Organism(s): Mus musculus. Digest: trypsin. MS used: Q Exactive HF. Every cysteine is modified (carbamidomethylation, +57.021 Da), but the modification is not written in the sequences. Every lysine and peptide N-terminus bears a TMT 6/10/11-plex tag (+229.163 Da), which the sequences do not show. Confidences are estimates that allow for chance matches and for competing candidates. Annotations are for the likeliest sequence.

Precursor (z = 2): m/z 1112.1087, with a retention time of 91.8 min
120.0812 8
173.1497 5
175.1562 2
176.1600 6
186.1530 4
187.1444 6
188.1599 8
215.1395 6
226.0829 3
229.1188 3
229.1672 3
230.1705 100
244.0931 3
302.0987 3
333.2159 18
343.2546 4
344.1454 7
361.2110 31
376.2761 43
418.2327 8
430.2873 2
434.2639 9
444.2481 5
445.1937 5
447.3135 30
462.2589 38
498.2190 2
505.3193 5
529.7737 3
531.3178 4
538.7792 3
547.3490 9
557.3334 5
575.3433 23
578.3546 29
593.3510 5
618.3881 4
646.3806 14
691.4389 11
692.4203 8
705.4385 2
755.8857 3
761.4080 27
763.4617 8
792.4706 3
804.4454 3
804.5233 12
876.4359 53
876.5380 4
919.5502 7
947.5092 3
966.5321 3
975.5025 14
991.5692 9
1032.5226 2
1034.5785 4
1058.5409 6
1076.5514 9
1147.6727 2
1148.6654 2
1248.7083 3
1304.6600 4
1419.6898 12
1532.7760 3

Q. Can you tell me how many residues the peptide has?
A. It contains 16 residues.

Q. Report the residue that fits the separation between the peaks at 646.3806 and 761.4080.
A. The observed gap, 115.0274, agrees with the residue mass of aspartate (D), 115.0269.

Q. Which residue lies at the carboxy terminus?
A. The residue is lysine (K).

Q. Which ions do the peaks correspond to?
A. y1 (376.28), y2 (447.31), y3 (578.35), y4 (691.44), y5 (804.52), y6 (919.55), y7 (1034.58), y9 (1248.71), b1 (361.21), b2 (462.26), b3 (575.34), b4 (646.38), b5 (761.41), b6 (876.44), b7 (975.50), b8 (1076.55), b10 (1304.66), b11 (1419.69), b12 (1532.78), y2-NH3 (430.29), b2-H2O (444.25), b3-H2O (557.33), b8-H2O (1058.54), a1 (333.22), a2 (434.26), a3 (547.35), a4 (618.39), a7 (947.51), int. TL-CO (187.14), int. TL (215.14), int. LD (229.12), int. ADD (302.10), int. LDD (344.15), int. TLDD (445.19), intact tag (230.17)

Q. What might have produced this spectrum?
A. {"MTLADDVTLDDLIMAK": "99%"}

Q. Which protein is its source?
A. 26S proteasome regulatory subunit 4 (Psmc1, P62192), residues 372 to 387.

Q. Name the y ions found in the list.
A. y1, y2, y3, y4, y5, y6, y7 and y9.

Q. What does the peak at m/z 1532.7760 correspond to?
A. m/z 1532.7760 = b12; the first 12 residues (MTLADDVTLDDL), charge 1+.

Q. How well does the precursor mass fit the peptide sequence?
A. Calculated m/z: 1112.1045; error: +3.8 ppm.